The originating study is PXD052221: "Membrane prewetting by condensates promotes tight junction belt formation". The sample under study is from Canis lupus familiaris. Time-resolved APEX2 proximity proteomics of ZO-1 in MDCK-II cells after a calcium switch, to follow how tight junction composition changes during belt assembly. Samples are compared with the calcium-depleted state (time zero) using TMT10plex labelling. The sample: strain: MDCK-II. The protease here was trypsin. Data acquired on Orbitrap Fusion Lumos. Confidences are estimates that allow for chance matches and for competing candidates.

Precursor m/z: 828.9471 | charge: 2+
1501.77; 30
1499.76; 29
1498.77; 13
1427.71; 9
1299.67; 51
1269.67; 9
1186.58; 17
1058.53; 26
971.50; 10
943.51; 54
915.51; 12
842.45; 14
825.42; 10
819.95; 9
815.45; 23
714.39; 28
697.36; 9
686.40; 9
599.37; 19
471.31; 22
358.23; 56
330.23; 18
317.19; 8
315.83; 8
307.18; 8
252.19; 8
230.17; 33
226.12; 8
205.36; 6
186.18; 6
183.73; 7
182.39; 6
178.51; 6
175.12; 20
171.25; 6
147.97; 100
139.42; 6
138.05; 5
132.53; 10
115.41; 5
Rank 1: (+229.16)-QLQSEQPQTAAAR
ID confidence: 0.99
Also possible: none found
Mods: a TMT 6/10/11-plex tag on the N-terminus; Explained intensity: 63%; Bonds covered: 9 of 12; Protein: V-type proton ATPase subunit H (ATP6V1H, A0A8C0TPZ4); Organism: Canis lupus; Stretches of unproven order: P7-T9
Ion assignments: 358.23 is b1+ | 943.51 is b6+ | 1299.67 is y12+ | 230.17 is cleaved tag | 714.39 is y7+ | 1058.53 is y10+ | 815.45 is b5+ | 471.31 is b2+ | 175.12 is y1+ | 599.37 is b3+ | 330.23 is a1+ | 1186.58 is y11+ | 842.45 is y8+ | 915.51 is a6+ | 971.50 is y9+ | 825.42 is y8-NH3+ | 819.95 is precursor-H2O++ | 697.36 is y7-NH3+ | 686.40 is b4+ | 1269.67 is b9+ | 317.19 is y3+ | 226.12 is internal-QP